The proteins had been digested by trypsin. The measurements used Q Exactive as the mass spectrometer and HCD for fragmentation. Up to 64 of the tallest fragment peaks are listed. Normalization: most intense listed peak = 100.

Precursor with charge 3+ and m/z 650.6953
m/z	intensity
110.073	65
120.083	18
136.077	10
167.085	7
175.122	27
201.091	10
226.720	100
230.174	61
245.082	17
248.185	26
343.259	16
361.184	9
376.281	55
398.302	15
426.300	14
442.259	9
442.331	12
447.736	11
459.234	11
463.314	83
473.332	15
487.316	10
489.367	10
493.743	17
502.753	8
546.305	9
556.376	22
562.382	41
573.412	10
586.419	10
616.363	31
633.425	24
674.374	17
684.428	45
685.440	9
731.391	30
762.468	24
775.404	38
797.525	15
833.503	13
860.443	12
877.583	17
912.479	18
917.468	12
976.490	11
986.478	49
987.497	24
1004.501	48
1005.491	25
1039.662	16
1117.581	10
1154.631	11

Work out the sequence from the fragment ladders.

In neutral form, the 3+ precursor at m/z 650.6953 has a mass of 1949.064 Da.

y-ion ladder, read starting at the C-terminus, from H2O plus a proton (19.018):
y1 376.281: +357.263 = K(+229.16)
y2 463.314: +87.033 = S
y3 562.382: +99.068 = V
y4 633.425: +71.043 = A
y5 762.468: +129.043 = E
y6 833.503: +71.035 = A
Taking the last y ion from MH+ leaves 1116.57 = residues not identified by this step

In the b series, reading runs from the N-terminus and begins at a proton (1.007):
b? 487.316: +486.309 = possibly R + T, after taking off the terminal +229.16 (order not shown)
b? 616.363: +129.047 = E
b? 731.391: +115.028 = D
b? 860.443: +129.052 = E
b? 917.468: +57.025 = G
b? 1004.501: +87.033 = S
b? 1117.581: +113.080 = L/I

Result: [486.309]EDEGSLAEAVSK(+229.16), incomplete where a mass is shown. Mass does not tell L from I, so L stands for either.

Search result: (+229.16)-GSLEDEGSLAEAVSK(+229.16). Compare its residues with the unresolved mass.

486.309 = (+229.16)-GSL (calculated 486.300)
Calculated mass 1949.036 Da; observed 1949.064 Da.

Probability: 0.99
Interpreted peaks: 376.281 -> y1+, 463.314 -> y2+, 562.382 -> y3+, 633.425 -> y4+, 762.468 -> y5+, 833.503 -> y6+, 487.316 -> b3+, 616.363 -> b4+, 731.391 -> b5+, 860.443 -> b6+, 917.468 -> b7+, 1004.501 -> b8+, 1117.581 -> b9+, 986.478 -> b8-H2O+, 976.490 -> a8+, 230.174 -> intact tag, 987.497 -> b8-H2O+ isotope, 1005.491 -> b8+ isotope
Apparently also in the isolation window: (+229.16)-LVNQLLEHTQAQATR (3+), giving 175.122 -> y1+, 442.331 -> b2+, 546.305 -> y5+, 556.376 -> b3+, 674.374 -> y6+, 684.428 -> b4+, 797.525 -> b5+, 912.479 -> y8+, 1039.662 -> b7+